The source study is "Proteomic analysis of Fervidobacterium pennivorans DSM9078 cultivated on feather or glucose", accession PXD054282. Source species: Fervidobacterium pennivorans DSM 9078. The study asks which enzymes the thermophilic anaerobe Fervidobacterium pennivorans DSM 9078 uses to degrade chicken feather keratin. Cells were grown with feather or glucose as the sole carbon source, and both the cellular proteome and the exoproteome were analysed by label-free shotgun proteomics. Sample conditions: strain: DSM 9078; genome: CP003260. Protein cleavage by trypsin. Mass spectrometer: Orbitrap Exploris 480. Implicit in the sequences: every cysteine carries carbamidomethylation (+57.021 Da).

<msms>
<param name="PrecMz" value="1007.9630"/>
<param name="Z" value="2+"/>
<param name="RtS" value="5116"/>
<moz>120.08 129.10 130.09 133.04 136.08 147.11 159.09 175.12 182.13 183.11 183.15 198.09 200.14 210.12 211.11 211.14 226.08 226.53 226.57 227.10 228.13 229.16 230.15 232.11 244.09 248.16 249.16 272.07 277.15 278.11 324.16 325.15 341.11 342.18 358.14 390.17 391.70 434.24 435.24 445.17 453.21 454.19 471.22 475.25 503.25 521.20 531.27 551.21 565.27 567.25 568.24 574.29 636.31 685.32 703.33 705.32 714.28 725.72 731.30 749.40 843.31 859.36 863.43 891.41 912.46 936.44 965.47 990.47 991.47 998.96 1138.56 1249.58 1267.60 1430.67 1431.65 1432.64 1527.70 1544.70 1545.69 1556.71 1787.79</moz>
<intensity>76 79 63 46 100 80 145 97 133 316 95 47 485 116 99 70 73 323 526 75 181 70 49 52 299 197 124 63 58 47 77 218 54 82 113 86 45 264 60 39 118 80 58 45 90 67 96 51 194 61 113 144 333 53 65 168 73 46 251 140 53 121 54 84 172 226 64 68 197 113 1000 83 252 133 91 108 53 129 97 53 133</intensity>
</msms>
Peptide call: QVNENYEPEYLAMWTK 99%
Modified residues: none
Intensity explained: 67%
Bonds covered: 13 of 15
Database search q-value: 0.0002
From protein: Beta-galactosidase (Ferpe_0848, H9UBS1)
Peak labels: y1 = 147.11; y2 = 248.16; y3 = 434.24; y4 = 565.27; y5 = 636.31; y6 = 749.40; y7 = 912.46; y9 = 1138.56; y10 = 1267.60; y11 = 1430.67; y12 = 1544.70; y14 = 1787.79; b2 = 228.13; b3 = 342.18; b4 = 471.22; y1-H2O = 129.10; y1-NH3 = 130.09; y2-H2O = 230.15; y10-H2O = 1249.58; y12-NH3 = 1527.70; b2-H2O = 210.12; b2-NH3 = 211.11; b3-H2O = 324.16; b3-NH3 = 325.15; b4-H2O = 453.21; b4-NH3 = 454.19; b5-H2O = 567.25; b5-NH3 = 568.24; b6-NH3 = 731.30; b7-H2O = 859.36; b12-H2O = 1432.64; a2 = 200.14; precursor-H2O++ = 998.96; NE-H2O internal = 226.08; EP internal = 227.10; NE internal = 244.09; YL-CO internal = 249.16; YL internal = 277.15; NY internal = 278.11; NEN internal = 358.14; YEP internal = 390.17; PEYL internal = 503.25; NENY internal = 521.20; PEYLA internal = 574.29; PEYLAM internal = 705.32; imm. Y = 136.08; imm. W = 159.09